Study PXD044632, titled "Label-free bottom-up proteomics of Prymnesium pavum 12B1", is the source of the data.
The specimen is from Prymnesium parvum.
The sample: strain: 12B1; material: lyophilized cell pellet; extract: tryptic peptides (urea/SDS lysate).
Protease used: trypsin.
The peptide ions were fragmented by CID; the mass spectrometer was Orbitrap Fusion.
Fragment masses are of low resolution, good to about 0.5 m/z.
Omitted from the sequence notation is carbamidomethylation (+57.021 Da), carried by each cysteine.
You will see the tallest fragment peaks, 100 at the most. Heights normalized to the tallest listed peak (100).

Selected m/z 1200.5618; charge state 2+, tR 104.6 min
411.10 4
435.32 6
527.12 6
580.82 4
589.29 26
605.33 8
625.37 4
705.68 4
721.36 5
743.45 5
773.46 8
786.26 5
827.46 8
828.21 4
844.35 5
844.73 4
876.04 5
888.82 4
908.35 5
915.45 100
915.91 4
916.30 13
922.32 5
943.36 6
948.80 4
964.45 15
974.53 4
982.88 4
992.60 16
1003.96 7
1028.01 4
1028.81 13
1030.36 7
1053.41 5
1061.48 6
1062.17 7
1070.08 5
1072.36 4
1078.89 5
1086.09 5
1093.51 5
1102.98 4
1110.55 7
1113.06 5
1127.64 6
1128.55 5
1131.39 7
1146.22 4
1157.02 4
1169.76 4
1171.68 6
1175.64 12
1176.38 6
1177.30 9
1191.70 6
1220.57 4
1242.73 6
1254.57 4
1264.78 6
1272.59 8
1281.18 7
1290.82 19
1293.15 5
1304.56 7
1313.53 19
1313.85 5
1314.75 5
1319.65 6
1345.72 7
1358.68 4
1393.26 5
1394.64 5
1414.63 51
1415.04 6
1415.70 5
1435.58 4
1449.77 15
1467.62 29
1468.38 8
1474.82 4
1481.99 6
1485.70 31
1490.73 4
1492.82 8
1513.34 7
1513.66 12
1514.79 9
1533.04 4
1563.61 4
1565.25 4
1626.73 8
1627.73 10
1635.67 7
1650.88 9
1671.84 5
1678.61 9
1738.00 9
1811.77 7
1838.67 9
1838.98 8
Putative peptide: CQSSVTSCTVDFLPAGTPVAFR [fairly confident]
PTMs: only the fixed ones | Theoretical neutral mass: 2399.1250 Da | Precursor mass error: -6.6 ppm | Matched intensity: 34% | Bond coverage: 9 of 21 | Organism: Prymnesium parvum | Measured neutral mass: 2399.109 Da
Fragment assignments:
a(4) 435.32
y(5) 589.29
y(9) 915.45
y(10) 1028.81
b(10)-17 1093.51
b(10) 1110.55
y(11) 1175.64
y(12) 1290.82
b(13)-18 1467.62
b(13) 1485.70
y(14) 1490.73
b(15)-18 1635.67
y(15) 1650.88
y(16) 1738.00
b(17) 1811.77
y(17) 1838.67